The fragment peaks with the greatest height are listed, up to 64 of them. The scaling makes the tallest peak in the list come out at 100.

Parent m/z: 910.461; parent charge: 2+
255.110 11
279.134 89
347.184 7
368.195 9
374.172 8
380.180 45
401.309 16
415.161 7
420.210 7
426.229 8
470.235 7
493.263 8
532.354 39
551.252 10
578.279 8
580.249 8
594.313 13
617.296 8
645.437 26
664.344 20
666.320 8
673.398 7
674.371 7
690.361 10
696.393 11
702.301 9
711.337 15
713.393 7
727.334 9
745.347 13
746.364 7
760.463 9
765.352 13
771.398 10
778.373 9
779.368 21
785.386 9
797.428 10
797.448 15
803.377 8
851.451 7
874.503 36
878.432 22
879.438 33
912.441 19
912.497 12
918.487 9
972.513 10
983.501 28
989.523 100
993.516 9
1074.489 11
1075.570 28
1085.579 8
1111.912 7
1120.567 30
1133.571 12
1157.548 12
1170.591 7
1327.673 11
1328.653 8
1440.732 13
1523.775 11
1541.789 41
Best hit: LMESGVQPSDIGIITPY [highly likely]
Modified residues: none; Formula: C81H130N18O27S; Matched intensity: 28%; Bond coverage: 7 of 16; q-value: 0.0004; Observed mass: 1818.907 Da; Residues whose order the peaks leave open: L1-E3, S4-V6, P8-I11, G12-I13, P16-Y17
What each peak is: 279.134 (y2); 380.180 (y3); 1541.789 (b15); 1075.570 (y10); 745.347 (b7); 1440.732 (b14); 1157.548 (b11); 1523.775 (b15-H2O); 1327.673 (b13); 727.334 (b7-H2O); 617.296 (b6); 493.263 (y4); 374.172 (b3)

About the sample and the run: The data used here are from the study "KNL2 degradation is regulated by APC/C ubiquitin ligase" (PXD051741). organism=Arabidopsis thaliana. Experimental condition: extract: IgG bead affinity purification, in-gel tryptic digest. Cleavage enzyme: trypsin. Analysis was carried out on maXis.